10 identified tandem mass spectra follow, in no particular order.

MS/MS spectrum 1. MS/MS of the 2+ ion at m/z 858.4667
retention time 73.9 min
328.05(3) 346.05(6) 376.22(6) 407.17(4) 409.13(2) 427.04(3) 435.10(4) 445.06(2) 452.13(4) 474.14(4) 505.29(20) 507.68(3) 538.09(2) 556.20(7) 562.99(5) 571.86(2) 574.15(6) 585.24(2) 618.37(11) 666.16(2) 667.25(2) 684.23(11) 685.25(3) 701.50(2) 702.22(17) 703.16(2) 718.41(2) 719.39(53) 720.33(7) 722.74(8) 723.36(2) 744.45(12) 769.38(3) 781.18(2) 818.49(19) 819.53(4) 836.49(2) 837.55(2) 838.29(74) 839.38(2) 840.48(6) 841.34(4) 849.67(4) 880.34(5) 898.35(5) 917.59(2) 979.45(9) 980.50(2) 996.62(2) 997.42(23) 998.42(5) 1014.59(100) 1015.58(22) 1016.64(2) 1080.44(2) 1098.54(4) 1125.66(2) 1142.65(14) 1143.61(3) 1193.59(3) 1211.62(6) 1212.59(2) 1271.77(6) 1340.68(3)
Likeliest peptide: EVSEEQPVVTLEK(tmt) (prob. 99%)
Mods: a TMT 6/10/11-plex tag on K13 | Chemical formula: C72[13C]4H127N16[15N]O27 | Intensity explained: 71% | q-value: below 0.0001
Peak annotations:
376.22,y1
427.04,b4-H2O
445.06,b4
505.29,y2
556.20,b5-H2O
571.86,y8^2
574.15,b5
618.37,y3
684.23,b6-H2O
702.22,b6
703.16,b6 M+1
719.39,y4
720.33,y4 M+1
744.45,y11^2
818.49,y5
819.53,y5 M+1
880.34,b8-H2O
898.35,b8
917.59,y6
979.45,b9-H2O
996.62,y7-H2O
997.42,b9
998.42,b9 M+1
1014.59,y7
1015.58,y7 M+1
1080.44,b10-H2O
1098.54,b10
1125.66,y8-NH3
1142.65,y8
1143.61,y8 M+1
1193.59,b11-H2O
1211.62,b11
1212.59,b11 M+1
1271.77,y9
1340.68,b12

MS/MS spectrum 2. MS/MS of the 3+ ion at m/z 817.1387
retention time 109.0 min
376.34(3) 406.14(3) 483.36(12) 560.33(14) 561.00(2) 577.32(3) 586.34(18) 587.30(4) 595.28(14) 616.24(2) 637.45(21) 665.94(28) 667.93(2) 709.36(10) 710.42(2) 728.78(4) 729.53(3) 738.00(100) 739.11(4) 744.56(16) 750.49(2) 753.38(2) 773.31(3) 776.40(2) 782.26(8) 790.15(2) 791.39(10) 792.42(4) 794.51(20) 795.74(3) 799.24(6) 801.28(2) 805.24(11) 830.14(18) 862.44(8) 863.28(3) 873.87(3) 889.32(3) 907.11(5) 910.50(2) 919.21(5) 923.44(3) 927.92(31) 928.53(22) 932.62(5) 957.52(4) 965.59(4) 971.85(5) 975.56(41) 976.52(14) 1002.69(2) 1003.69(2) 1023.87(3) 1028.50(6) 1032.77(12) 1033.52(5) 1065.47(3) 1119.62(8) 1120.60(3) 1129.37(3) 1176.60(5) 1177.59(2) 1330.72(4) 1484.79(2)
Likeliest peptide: LSPSPLPVALGSGPGPGPGPQPLK(tmt) (prob. 99%)
Mods: a TMT 6/10/11-plex tag on K24 | Chemical formula: C110[13C]4H186N27[15N]O31 | Intensity explained: 70% | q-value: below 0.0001
Peak annotations:
376.34,y1
483.36,y7^2
560.33,b12^2 or y9^2
577.32,b6-H2O
586.34,y3
587.30,y3 M+1
595.28,b6
637.45,b14^2 or y11^2
665.94,y12^2 or b15^2
709.36,y13^2
738.00,y14^2
773.31,b8-H2O
782.26,b18-H2O^2
791.39,b8 or b18^2
794.51,y15^2
830.14,y16^2
862.44,b9
863.28,b9 M+1
923.44,b21-H2O^2
927.92,y18^2
932.62,b21^2
957.52,b10-H2O
965.59,y7
975.56,b10
976.52,b10 M+1
1028.50,b23-H2O^2
1484.79,b17

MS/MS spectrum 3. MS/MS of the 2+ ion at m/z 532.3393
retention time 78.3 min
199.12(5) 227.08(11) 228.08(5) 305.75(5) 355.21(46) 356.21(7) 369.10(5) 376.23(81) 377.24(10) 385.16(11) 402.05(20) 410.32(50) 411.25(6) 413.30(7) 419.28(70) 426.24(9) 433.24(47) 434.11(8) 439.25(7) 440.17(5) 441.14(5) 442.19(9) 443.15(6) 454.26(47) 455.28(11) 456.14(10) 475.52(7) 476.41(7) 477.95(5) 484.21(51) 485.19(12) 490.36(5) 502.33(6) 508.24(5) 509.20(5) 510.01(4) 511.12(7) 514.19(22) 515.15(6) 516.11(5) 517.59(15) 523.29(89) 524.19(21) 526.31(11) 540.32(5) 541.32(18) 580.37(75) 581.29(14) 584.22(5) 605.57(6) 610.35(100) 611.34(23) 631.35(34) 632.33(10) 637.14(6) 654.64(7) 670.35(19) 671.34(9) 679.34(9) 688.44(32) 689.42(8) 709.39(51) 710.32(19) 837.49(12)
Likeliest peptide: ILQVSFK(tmt) (prob. 99%)
Mods: a TMT 6/10/11-plex tag on K7 | Chemical formula: C48[13C]4H87N10[15N]O12 | Intensity explained: 46% | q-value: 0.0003
Peak annotations:
199.12,a2
227.08,b2
355.21,b3
356.21,b3 M+1
376.23,y1
377.24,y1 M+1
419.28,y5^2
426.24,a4
454.26,b4
455.28,b4 M+1
541.32,b5
610.35,y3
611.34,y3 M+1
670.35,b6-H2O
688.44,b6
689.42,b6 M+1
709.39,y4
710.32,y4 M+1
837.49,y5

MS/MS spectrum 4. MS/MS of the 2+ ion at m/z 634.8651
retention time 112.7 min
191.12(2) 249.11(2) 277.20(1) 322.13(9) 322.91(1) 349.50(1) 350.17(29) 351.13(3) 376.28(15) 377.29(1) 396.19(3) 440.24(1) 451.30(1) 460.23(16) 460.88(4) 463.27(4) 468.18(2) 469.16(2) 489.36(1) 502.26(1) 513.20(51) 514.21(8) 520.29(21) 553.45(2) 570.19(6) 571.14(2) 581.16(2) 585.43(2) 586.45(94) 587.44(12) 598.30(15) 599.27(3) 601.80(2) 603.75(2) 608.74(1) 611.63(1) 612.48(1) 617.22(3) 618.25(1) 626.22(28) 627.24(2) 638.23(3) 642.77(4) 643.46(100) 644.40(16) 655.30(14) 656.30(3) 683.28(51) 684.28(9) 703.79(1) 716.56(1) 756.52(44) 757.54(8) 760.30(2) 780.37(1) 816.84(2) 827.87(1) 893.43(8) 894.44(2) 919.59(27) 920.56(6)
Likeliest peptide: YWYLGPLK(tmt) (prob. 99%)
Mods: a TMT 6/10/11-plex tag on K8 | Chemical formula: C62[13C]4H94N11[15N]O13 | Intensity explained: 82% | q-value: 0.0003
Peak annotations:
322.13,a2
350.17,b2
351.13,b2 M+1
376.28,y1
377.29,y1 M+1
460.23,y6^2
513.20,b3
514.21,b3 M+1
553.45,y7^2
586.45,y3
587.44,y3 M+1
598.30,a4
643.46,y4
644.40,y4 M+1
655.30,a5
683.28,b5
684.28,b5 M+1
756.52,y5
757.54,y5 M+1
893.43,b7
894.44,b7 M+1
919.59,y6
920.56,y6 M+1

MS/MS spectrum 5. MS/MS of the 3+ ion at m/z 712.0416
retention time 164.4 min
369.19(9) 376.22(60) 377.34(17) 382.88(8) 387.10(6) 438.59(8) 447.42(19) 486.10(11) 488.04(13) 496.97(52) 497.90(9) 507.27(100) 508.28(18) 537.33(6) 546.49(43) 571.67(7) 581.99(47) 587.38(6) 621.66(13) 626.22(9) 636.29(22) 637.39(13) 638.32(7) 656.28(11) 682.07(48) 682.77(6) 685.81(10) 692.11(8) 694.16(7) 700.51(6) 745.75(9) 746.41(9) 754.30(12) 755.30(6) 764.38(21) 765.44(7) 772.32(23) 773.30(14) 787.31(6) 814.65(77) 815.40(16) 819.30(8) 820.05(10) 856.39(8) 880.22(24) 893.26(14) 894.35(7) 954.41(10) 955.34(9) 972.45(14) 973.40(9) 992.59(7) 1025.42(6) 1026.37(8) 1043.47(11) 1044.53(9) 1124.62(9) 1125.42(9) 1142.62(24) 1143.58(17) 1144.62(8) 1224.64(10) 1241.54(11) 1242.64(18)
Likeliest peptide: YSVFFQSLAVVEQEMK(tmt) (prob. 99%)
Mods: a TMT 6/10/11-plex tag on K16 | Chemical formula: C96[13C]4H153N20[15N]O28S | Intensity explained: 74% | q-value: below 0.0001
Peak annotations:
376.22,y1
377.34,y1 M+1
382.88,y4^2
447.42,y5^2
496.97,y6^2
507.27,y2
508.28,y2 M+1
546.49,y7^2
571.67,b10^2
581.99,y8^2
626.22,b5-H2O
636.29,y3
682.07,y10^2
685.81,b12^2
745.75,y11^2
754.30,b6-H2O
764.38,y4
765.44,y4 M+1
772.32,b6
773.30,b6 M+1
814.65,b14^2
819.30,y12^2
880.22,b15^2
893.26,y13^2 or y5
954.41,b8-H2O
972.45,b8
973.40,b8 M+1
992.59,y6
1025.42,b9-H2O
1043.47,b9
1044.53,b9 M+1
1142.62,b10
1143.58,b10 M+1
1241.54,b11

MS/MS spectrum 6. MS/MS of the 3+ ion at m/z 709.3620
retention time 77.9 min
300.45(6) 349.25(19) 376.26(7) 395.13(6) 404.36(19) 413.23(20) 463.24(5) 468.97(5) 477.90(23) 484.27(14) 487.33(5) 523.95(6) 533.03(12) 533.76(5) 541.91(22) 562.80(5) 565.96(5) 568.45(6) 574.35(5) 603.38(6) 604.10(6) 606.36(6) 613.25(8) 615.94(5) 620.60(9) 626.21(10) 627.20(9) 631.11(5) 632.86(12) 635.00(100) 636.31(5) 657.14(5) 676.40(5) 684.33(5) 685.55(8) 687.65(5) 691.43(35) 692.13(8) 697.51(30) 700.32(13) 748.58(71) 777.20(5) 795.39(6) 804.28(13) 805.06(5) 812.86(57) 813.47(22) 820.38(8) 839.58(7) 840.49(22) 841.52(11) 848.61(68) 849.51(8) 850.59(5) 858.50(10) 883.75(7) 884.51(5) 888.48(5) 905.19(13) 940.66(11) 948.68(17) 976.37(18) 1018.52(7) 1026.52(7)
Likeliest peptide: ETSLAENIWQEQPHSK(tmt) (prob. 99%)
Mods: a TMT 6/10/11-plex tag on K16 | Chemical formula: C90[13C]4H145N24[15N]O31 | Intensity explained: 60% | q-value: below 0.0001
Peak annotations:
349.25,y4^2
376.26,y1
413.23,b4-H2O or y5^2
463.24,y2
477.90,y6^2
484.27,b5-H2O
541.91,y7^2
613.25,b6-H2O
632.86,y14^3
635.00,y8^2
691.43,y9^2
697.51,y4
748.58,y10^2
812.86,y11^2
848.61,y12^2
858.50,b8
905.19,y13^2
948.68,y14^2
1026.52,b9-H2O

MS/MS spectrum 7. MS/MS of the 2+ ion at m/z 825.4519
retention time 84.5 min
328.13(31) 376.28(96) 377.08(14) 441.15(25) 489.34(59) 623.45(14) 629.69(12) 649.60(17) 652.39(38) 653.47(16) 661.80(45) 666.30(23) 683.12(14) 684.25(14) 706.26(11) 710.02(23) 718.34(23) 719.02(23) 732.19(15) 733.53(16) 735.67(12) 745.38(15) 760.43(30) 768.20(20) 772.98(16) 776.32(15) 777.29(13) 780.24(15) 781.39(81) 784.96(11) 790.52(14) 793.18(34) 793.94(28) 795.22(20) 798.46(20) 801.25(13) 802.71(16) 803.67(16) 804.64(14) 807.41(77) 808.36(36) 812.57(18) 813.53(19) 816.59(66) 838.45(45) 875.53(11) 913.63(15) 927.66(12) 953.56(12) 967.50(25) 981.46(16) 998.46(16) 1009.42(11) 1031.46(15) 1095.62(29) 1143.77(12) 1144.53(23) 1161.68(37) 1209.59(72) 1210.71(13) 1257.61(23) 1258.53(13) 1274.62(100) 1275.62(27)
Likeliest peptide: DVIINQEGEYIK(tmt) (prob. 99%)
Mods: a TMT 6/10/11-plex tag on K12 | Chemical formula: C71[13C]4H121N16[15N]O24 | Intensity explained: 56% | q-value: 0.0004
Peak annotations:
328.13,b3
376.28,y1
377.08,y1 M+1
441.15,b4
489.34,y2
652.39,y3
653.47,y3 M+1
661.80,y9^2
666.30,b6-NH3
718.34,y10^2
768.20,y11^2
781.39,y4
816.59,prec-H2O^2
838.45,y5
967.50,y6
981.46,b9-NH3
998.46,b9
1095.62,y7
1144.53,b10-NH3
1209.59,y8
1210.71,y8 M+1
1257.61,b11-NH3
1258.53,b11-NH3 M+1
1274.62,b11
1275.62,b11 M+1

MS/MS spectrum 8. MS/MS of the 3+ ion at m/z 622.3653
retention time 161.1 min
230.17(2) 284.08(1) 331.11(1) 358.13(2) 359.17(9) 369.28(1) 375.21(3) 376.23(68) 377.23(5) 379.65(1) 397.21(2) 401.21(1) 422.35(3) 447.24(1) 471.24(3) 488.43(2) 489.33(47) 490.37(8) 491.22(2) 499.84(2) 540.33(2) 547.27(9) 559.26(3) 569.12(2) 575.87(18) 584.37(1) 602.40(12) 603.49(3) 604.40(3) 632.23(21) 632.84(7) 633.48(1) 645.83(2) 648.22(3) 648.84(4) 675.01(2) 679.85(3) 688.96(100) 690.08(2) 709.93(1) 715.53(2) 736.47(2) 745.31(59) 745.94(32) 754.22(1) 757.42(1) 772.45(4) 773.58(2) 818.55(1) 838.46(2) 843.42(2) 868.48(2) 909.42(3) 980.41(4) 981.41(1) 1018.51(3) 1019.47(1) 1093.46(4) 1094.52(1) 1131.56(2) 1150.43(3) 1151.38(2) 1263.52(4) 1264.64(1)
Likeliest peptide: (tmt)-ESLC(triox)QAALGLILK(tmt) (prob. 90%)
Mods: a TMT 6/10/11-plex tag on the N-terminus, trioxidation on C4 and a TMT 6/10/11-plex tag on K13 | Chemical formula: C76[13C]8H147N17[15N]2O25S | Intensity explained: 80%
Peak annotations:
359.17,b1
376.23,y1
377.23,y1 M+1
471.24,y2-H2O
489.33,y2
490.37,y2 M+1
547.27,b8^2
559.26,b3
575.87,b9^2
602.40,y3
603.49,y3 M+1
632.23,b10^2
679.85,b11-H2O^2
688.96,b11^2
745.31,b12^2
772.45,y5
773.58,y5 M+1
838.46,b5
909.42,b6
980.41,b7
981.41,b7 M+1
1093.46,b8
1094.52,b8 M+1
1150.43,b9
1151.38,b9 M+1
1263.52,b10
1264.64,b10 M+1

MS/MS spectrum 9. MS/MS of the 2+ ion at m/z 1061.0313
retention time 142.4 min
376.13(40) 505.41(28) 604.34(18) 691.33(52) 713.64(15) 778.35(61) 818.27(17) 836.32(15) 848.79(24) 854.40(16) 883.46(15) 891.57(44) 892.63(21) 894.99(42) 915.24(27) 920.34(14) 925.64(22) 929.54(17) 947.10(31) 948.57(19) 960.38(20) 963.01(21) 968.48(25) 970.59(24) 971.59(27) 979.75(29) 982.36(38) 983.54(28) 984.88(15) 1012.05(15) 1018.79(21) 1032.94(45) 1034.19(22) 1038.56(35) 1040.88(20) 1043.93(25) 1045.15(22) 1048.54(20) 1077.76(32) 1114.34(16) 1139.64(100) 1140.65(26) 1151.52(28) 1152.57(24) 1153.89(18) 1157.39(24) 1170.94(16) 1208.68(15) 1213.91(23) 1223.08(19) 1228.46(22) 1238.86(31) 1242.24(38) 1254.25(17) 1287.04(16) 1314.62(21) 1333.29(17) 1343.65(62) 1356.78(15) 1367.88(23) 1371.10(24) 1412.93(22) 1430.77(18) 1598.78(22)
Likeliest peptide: FSDQEFEVTFLSSVEK(tmt) (prob. 99%)
Mods: a TMT 6/10/11-plex tag on K16 | Chemical formula: C94[13C]4H146N19[15N]O32 | Intensity explained: 40% | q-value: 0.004
Peak annotations:
376.13,y1
505.41,y2
604.34,y3
691.33,y4
778.35,y5
883.46,b7
891.57,y6
892.63,y6 M+1
982.36,b8
983.54,b8 M+1
1038.56,y7
1139.64,y8
1140.65,y8 M+1
1238.86,y9
1343.65,b11
1367.88,y10
1430.77,b12
1598.78,b14-H2O

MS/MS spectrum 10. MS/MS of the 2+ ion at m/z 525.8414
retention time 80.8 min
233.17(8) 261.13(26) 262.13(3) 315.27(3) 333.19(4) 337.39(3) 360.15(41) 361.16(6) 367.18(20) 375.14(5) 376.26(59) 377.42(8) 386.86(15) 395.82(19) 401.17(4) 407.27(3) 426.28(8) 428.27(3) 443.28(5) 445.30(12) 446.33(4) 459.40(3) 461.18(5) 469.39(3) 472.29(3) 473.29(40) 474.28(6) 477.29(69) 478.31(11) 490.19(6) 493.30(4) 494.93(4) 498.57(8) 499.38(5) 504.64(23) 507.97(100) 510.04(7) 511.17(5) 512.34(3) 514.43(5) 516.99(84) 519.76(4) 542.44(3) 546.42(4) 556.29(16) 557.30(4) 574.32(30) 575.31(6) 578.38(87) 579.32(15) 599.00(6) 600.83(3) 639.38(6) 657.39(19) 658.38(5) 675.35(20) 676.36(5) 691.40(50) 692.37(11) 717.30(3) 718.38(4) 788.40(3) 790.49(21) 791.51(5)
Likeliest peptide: LFVLTTK(tmt) (prob. 99%)
Mods: a TMT 6/10/11-plex tag on K7 | Chemical formula: C48[13C]4H88N9[15N]O12 | Intensity explained: 71% | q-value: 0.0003
Peak annotations:
233.17,a2
261.13,b2
360.15,b3
361.16,b3 M+1
376.26,y1
377.42,y1 M+1
386.86,y5-H2O^2
395.82,y5^2
445.30,a4
473.29,b4
474.28,b4 M+1
477.29,y2
478.31,y2 M+1
516.99,prec-H2O^2
556.29,b5-H2O
557.30,b5-H2O M+1
574.32,b5
575.31,b5 M+1
578.38,y3
579.32,y3 M+1
657.39,b6-H2O
658.38,b6-H2O M+1
675.35,b6
676.36,b6 M+1
691.40,y4
692.37,y4 M+1
790.49,y5
791.51,y5 M+1

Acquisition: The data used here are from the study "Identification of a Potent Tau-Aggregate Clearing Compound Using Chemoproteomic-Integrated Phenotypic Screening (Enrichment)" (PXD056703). Sample source (organism): Homo sapiens. Experimental condition: strain: SH-SY5Y; material: cell lysate; extract: streptavidin enrichment of probe-labelled proteins. Digestion protease: trypsin. Peptides were fragmented with CID and the spectra were recorded on Orbitrap Fusion Lumos. Fragment m/z values are accurate only to about 0.5.